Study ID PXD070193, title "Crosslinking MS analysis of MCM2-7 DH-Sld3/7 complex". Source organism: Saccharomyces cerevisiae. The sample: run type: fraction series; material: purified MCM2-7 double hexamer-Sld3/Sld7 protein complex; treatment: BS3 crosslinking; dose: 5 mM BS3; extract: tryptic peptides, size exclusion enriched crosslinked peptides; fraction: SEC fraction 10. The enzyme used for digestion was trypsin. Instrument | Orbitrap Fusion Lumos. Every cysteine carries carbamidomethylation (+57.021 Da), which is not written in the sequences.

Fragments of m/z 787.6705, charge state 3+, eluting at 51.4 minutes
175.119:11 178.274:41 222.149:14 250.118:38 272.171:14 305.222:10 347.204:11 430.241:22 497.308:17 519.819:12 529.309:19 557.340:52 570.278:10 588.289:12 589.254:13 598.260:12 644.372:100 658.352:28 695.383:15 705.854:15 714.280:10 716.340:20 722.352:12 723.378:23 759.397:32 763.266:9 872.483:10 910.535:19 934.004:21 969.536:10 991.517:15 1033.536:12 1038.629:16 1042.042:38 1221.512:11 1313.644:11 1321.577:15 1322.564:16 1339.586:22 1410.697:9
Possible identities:
* EHLHAPEEGS[Phospho]S[Phospho]GPLTEVGTPR selected as M+1 90%
Molecular formula: C93H148N28O40P2 | Source protein: DNA replication licensing factor MCM3 (MCM3, P24279) | Measured neutral mass: 2359.990 Da (M+1 peak) | Stretches of unproven order: E1-A5, P6-G12, G18-T19
Ions assigned: 175.12 y1 | 272.17 y2 | 430.24 y4 | 529.31 y5 | 570.28 b5-H2O | 588.29 b5 | 658.35 y6 | 759.40 y7 | 872.48 y8 | 969.54 y9